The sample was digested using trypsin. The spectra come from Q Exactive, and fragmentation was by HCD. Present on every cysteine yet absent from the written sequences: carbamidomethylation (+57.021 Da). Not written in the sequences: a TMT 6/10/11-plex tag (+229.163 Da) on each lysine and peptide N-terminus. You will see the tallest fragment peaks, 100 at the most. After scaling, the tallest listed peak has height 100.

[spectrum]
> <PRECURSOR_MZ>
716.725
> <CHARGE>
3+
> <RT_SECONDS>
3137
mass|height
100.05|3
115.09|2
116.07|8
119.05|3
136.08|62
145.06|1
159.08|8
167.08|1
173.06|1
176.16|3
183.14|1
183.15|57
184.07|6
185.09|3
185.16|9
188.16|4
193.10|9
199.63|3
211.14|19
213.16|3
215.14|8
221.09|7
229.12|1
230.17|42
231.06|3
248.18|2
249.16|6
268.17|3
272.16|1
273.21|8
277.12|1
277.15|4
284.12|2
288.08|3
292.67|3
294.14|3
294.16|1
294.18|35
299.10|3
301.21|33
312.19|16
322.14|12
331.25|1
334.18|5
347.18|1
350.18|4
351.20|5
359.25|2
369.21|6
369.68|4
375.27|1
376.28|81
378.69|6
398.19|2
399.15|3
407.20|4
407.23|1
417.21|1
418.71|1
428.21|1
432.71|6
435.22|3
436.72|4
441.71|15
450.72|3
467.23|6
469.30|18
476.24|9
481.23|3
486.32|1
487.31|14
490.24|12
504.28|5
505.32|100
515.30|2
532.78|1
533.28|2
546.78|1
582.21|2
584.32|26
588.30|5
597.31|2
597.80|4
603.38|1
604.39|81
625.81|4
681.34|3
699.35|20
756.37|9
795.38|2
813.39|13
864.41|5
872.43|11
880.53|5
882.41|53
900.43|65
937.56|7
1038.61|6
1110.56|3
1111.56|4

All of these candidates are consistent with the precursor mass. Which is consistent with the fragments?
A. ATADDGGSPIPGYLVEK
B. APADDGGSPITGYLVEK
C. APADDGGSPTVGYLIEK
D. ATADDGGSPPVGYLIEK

Result: B, APADDGGSPITGYLVEK. Counting the matched b and y ions gives 6 for A, 14 for B, 9 for C and 3 for D.

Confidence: 99%
Fragment assignments: Y immonium 136.08, GS internal 145.06, TG internal 159.08, SP-H2O internal 167.08, DG internal 173.06, PI-CO internal 183.15, SP internal 185.09, LV-CO internal 185.16, GY-CO internal 193.10, PI internal 211.14, LV internal 213.16, IT internal 215.14, GY internal 221.09, VE internal 229.12, tag ion 230.17, DD internal 231.06, YL-CO internal 249.16, ITG internal 272.16, a1 273.21, YL internal 277.15, PAD internal 284.12, DDG internal 288.08, y3-NH3^2+ 294.18, b1 301.21, PIT internal 312.19, TGY internal 322.14, GYL internal 334.18, y1-NH3 359.25, PITG internal 369.21, y1 376.28, PADD internal 399.15, ITGY internal 435.22, b3 469.30, y2-H2O 487.31, y2 505.32, b4 584.32, y3 604.39, b5-H2O 681.34, b5 699.35, b6 756.37, b7-H2O 795.38, b7 813.39, a8 872.43, y5 880.53, b8-H2O 882.41, b8 900.43, y6 937.56, y7 1038.61, b10 1110.56, b10 M+1 1111.56